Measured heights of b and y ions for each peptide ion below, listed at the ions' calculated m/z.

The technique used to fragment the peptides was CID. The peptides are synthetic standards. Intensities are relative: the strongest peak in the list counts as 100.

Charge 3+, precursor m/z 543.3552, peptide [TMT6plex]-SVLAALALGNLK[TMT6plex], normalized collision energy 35
(855.550, 19) [b7]
(784.513, 6) [b6]
(773.508, 6) [y5]
(671.429, 6) [b5]
(660.424, 51) [y4]
(603.403, 30) [y3]
(529.355, 5) [b3]
(514.837, 8) [y8^2+]
(489.360, 16) [y2]
(479.318, 2) [y7^2+]
(422.776, 3) [y6^2+]
(387.258, 11) [y5^2+]
(376.276, 100) [y1]

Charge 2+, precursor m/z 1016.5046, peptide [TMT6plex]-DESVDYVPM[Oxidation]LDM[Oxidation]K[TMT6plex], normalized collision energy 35
(1509.698, 21) [b11]
(1257.642, 29) [y8]
(1094.579, 14) [y7]
(1037.499, 93) [b7]
(995.510, 64) [y6]
(938.430, 57) [b6]
(775.367, 100) [b5]
(660.340, 14) [b4]
(561.272, 7) [b3]
(523.311, 36) [y2]
(474.240, 7) [b2]
(345.197, 7) [b1]

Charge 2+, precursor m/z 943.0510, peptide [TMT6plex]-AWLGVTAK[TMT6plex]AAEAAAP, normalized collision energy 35
(1285.803, 2) [b8]
(885.519, 100) [b14^2+]
(857.508, 1) [b6]
(850.001, 45) [b13^2+]
(814.482, 16) [b12^2+]
(778.964, 9) [b11^2+]
(756.461, 2) [b5]
(714.442, 3) [b10^2+]
(678.924, 3) [b9^2+]
(657.392, 1) [b4]
(643.369, 2) [y12^2+]
(600.371, 2) [b3]
(487.287, 1) [b2]

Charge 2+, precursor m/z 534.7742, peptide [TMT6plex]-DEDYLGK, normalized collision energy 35
(922.436, 32) [b6]
(865.414, 66) [b5]
(752.330, 43) [b4]
(724.351, 9) [y6]
(595.309, 5) [y5]
(589.267, 100) [b3]
(480.282, 68) [y4]
(474.240, 6) [b2]
(345.197, 10) [b1]
(317.218, 10) [y3]
(204.134, 26) [y2]

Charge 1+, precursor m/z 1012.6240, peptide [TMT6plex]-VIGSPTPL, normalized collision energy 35
(881.529, 2) [b7]
(784.477, 100) [b6]
(684.393, 12) [y7]
(683.429, 3) [b5]
(586.376, 85) [b4]
(571.309, 1) [y6]
(514.287, 3) [y5]
(499.344, 28) [b3]
(442.323, 29) [b2]
(427.255, 3) [y4]
(330.202, 3) [y3]
(329.239, 17) [b1]

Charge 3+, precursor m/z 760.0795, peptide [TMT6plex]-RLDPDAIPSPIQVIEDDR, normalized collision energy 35
(1664.849, 22) [y15]
(1452.769, 10) [y13]
(1404.805, 1) [b11]
(1381.732, 2) [y12]
(1268.648, 66) [y11]
(1194.668, 7) [b9]
(1171.595, 12) [y10]
(1084.563, 23) [y9]
(1052.560, 31) [b17^2+]
(1010.583, 83) [b7]
(995.046, 62) [b16^2+]
(987.511, 6) [y8]
(946.984, 4) [y17^2+]
(937.533, 5) [b15^2+]
(897.499, 30) [b6]
(890.442, 2) [y16^2+]
(874.427, 25) [y7]
(873.012, 12) [b14^2+]
(832.928, 11) [y15^2+]
(826.462, 13) [b5]
(816.470, 16) [b13^2+]
(784.402, 1) [y14^2+]
(766.935, 13) [b12^2+]
(746.368, 30) [y6]
(726.888, 15) [y13^2+]
(711.435, 8) [b4]
(702.906, 27) [b11^2+]
(691.370, 8) [y12^2+]
(647.299, 24) [y5]
(646.364, 8) [b10^2+]
(634.828, 76) [y11^2+]
(614.382, 38) [b3]
(597.838, 19) [b9^2+]
(586.301, 13) [y10^2+]
(554.322, 9) [b8^2+]
(542.785, 38) [y9^2+]
(534.215, 11) [y4]
(505.795, 67) [b7^2+]
(499.355, 3) [b2]
(494.259, 3) [y8^2+]
(449.253, 41) [b6^2+]
(413.735, 53) [b5^2+]
(405.173, 4) [y3]
(386.271, 4) [b1]
(356.221, 3) [b4^2+]
(307.695, 100) [b3^2+]
(290.146, 16) [y2]

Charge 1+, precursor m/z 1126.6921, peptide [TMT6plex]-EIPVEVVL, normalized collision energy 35
(995.597, 100) [b7]
(896.529, 93) [b6]
(797.461, 57) [b5]
(768.487, 3) [y7]
(668.418, 12) [b4]
(655.403, 4) [y6]
(569.350, 3) [b3]
(472.297, 31) [b2]
(359.213, 11) [b1]

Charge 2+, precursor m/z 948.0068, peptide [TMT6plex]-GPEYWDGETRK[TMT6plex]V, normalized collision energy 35
(1608.822, 3) [y11]
(1420.669, 1) [b10]
(1382.727, 7) [y9]
(1219.663, 4) [y8]
(1163.521, 15) [b8]
(1034.478, 4) [b7]
(1033.584, 4) [y7]
(977.457, 85) [b6]
(918.557, 100) [y6]
(889.467, 15) [b11^2+]
(862.430, 6) [b5]
(861.536, 4) [y5]
(804.915, 6) [y11^2+]
(732.493, 28) [y4]
(710.838, 2) [b10^2+]
(691.867, 4) [y9^2+]
(676.350, 7) [b4]
(631.445, 2) [y3]
(513.287, 11) [b3]
(475.344, 4) [y2]
(459.782, 3) [y6^2+]
(287.192, 1) [b1]

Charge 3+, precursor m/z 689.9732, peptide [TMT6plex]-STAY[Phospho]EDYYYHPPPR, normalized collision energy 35
(1465.576, 16) [b9]
(1302.513, 9) [b8]
(1139.450, 14) [b7]
(1092.526, 2) [y8]
(976.386, 33) [b6]
(947.400, 4) [b13^2+]
(929.463, 5) [y7]
(898.874, 2) [b12^2+]
(876.359, 3) [y13^2+]
(861.359, 5) [b5]
(850.348, 5) [b11^2+]
(825.835, 2) [y12^2+]
(801.821, 44) [b10^2+]
(790.316, 2) [y11^2+]
(766.399, 12) [y6]
(732.317, 4) [b4]
(668.801, 15) [y10^2+]
(604.280, 11) [y9^2+]
(603.336, 19) [y5]
(546.767, 30) [y8^2+]
(489.287, 5) [b3]
(466.277, 100) [y4]
(465.235, 10) [y7^2+]
(418.250, 2) [b2]
(383.703, 4) [y6^2+]
(369.224, 9) [y3]
(317.202, 1) [b1]
(302.172, 7) [y5^2+]
(272.172, 3) [y2]
(233.642, 2) [y4^2+]

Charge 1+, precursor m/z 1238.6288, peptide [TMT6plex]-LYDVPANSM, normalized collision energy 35
(1089.578, 11) [b8]
(1002.546, 13) [b7]
(888.503, 7) [b6]
(817.466, 4) [b5]
(720.413, 71) [b4]
(621.345, 100) [b3]
(618.292, 1) [y6]
(519.223, 5) [y5]
(506.318, 7) [b2]

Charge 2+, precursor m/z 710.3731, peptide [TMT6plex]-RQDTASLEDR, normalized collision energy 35
(1245.627, 100) [b9]
(1130.600, 38) [b8]
(1034.475, 9) [y9]
(1001.558, 2) [b7]
(906.416, 6) [y8]
(888.474, 4) [b6]
(801.442, 2) [b5]
(791.389, 68) [y7]
(730.405, 2) [b4]
(690.342, 3) [y6]
(629.357, 70) [b3]
(623.317, 38) [b9^2+]
(619.305, 3) [y5]
(565.804, 8) [b8^2+]
(532.273, 6) [y4]
(514.330, 3) [b2]
(401.224, 1) [b5^2+]
(386.271, 12) [b1]
(345.674, 3) [y6^2+]
(290.146, 28) [y2]

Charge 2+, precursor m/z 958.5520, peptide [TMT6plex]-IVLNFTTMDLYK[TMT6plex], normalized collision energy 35
(1573.850, 25) [y11]
(1540.828, 9) [b11]
(1474.781, 24) [y10]
(1377.765, 14) [b10]
(1361.697, 33) [y9]
(1264.681, 55) [b9]
(1247.654, 52) [y8]
(1149.654, 8) [b8]
(1100.586, 39) [y7]
(1018.613, 13) [b7]
(999.538, 26) [y6]
(917.566, 16) [b6]
(898.491, 19) [y5]
(816.518, 27) [b5]
(767.450, 25) [y4]
(669.450, 41) [b4]
(652.423, 100) [y3]
(624.331, 5) [y8^2+]
(555.407, 38) [b3]
(539.339, 27) [y2]
(500.273, 1) [y6^2+]
(442.323, 47) [b2]
(376.276, 34) [y1]
(343.254, 37) [b1]

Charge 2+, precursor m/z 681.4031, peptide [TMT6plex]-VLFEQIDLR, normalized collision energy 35
(1187.687, 9) [b8]
(1074.603, 100) [b7]
(1033.568, 37) [y8]
(959.576, 14) [b6]
(920.484, 24) [y7]
(846.492, 22) [b5]
(773.415, 14) [y6]
(718.434, 26) [b4]
(644.373, 22) [y5]
(589.391, 21) [b3]
(516.314, 3) [y4]
(442.323, 19) [b2]
(403.230, 2) [y3]
(329.239, 23) [b1]
(288.203, 58) [y2]